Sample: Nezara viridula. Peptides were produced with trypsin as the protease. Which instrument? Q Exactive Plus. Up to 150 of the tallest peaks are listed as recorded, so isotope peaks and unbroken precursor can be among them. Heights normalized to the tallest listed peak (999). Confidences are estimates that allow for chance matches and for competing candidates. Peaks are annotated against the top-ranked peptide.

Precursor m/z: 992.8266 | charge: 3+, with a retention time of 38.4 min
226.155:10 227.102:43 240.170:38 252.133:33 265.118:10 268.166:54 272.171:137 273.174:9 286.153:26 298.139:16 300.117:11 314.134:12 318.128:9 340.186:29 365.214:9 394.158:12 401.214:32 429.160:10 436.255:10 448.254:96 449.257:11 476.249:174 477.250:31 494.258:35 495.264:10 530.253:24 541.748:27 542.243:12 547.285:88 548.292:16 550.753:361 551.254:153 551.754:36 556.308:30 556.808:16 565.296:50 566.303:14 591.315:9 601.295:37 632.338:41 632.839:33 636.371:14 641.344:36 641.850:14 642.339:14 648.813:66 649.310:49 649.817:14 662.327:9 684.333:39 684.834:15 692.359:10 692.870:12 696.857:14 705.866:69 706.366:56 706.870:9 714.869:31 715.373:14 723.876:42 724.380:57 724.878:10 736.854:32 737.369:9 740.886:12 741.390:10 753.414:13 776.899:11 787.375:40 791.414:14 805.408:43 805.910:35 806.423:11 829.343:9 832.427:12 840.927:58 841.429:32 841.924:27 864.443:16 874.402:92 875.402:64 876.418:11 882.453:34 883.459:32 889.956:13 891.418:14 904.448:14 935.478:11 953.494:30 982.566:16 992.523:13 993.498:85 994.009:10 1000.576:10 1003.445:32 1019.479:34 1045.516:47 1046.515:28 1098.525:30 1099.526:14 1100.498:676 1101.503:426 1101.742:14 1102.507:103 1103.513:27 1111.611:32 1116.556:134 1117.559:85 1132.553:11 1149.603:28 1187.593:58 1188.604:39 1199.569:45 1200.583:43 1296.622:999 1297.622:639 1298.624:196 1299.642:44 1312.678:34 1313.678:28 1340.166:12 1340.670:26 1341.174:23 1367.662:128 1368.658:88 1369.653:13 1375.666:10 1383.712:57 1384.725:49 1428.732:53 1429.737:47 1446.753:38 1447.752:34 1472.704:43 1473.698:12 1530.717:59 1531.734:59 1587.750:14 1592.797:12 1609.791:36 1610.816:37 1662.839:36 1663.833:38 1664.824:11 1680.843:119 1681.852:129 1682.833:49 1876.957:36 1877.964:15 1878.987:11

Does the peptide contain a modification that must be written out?
No, nothing to report.

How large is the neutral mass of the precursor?
2975.458 Da, where the mass equals 3 times (m/z − 1.00728).

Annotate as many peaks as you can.
* 272.171 = y2+
* 401.214 = y3+
* 530.253 = y4+
* 601.295 = y5+
* 787.375 = y6+
* 874.402 = y7+
* 1003.445 = y8+
* 1100.498 = y9+
* 550.753 = y9++
* 1199.569 = y10+
* 1296.622 = y11+
* 648.813 = y11++
* 1367.662 = y12+
* 684.333 = y12++
* 1530.717 = y13+
* 1340.166 = y24++
* 227.102 = b2+
* 298.139 = b3+
* 494.258 = b5+
* 565.296 = b6+
* 1000.576 = b10+
* 1446.753 = b14+
* 723.876 = b14++
* 1609.791 = b15+
* 805.408 = b15++
* 1680.843 = b16+
* 840.927 = b16++
* 1876.957 = b18+
* 541.748 = y9-H2O++
* 476.249 = b5-H2O+
* 547.285 = b6-H2O+
* 982.566 = b10-H2O+
* 1111.611 = b11-H2O+
* 556.308 = b11-H2O++
* 1428.732 = b14-H2O+
* 714.869 = b14-H2O++
* 1662.839 = b16-H2O+
* 226.155 = int PK
* 268.166 = int APV
* 300.117 = int EST-H2O
* 314.134 = int PES
* 318.128 = int EST
* 340.186 = int PIE
* 394.158 = int TEY
* 436.255 = int PAPVA
* 273.174 = y2+ iso1
* 477.250 = b5-H2O+ iso1
* 495.264 = b5+ iso1
* 548.292 = b6-H2O+ iso1
* 551.254 = y9++ iso1
* 551.754 = y9++ iso2
* 556.808 = b11-H2O++ iso1
* 566.303 = b6+ iso1
* 649.310 = y11++ iso1
* 649.817 = y11++ iso2
* 684.834 = y12++ iso1
* 715.373 = b14-H2O++ iso1
* 724.380 = b14++ iso1
* 724.878 = b14++ iso2
* 805.910 = b15++ iso1
* 841.429 = b16++ iso1
* 841.924 = b16++ iso2
* 875.402 = y7+ iso1
* 1101.503 = y9+ iso1
* 1102.507 = y9+ iso2
* 1103.513 = y9+ iso3
* 1297.622 = y11+ iso1
* 1298.624 = y11+ iso2
* 1340.670 = y24++ iso1
* 1341.174 = y24++ iso2
* 1368.658 = y12+ iso1
* 1369.653 = y12+ iso2
* 1429.737 = b14-H2O+ iso1
* 1447.752 = b14+ iso1
* 1663.833 = b16-H2O+ iso1
* 1664.824 = b16-H2O+ iso2
* 1681.852 = b16+ iso1
* 1877.964 = b18+ iso1

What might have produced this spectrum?
EPAPVAPKPIESTEYAPVPESWAEEPR
Reliability: confident
Next best: n/a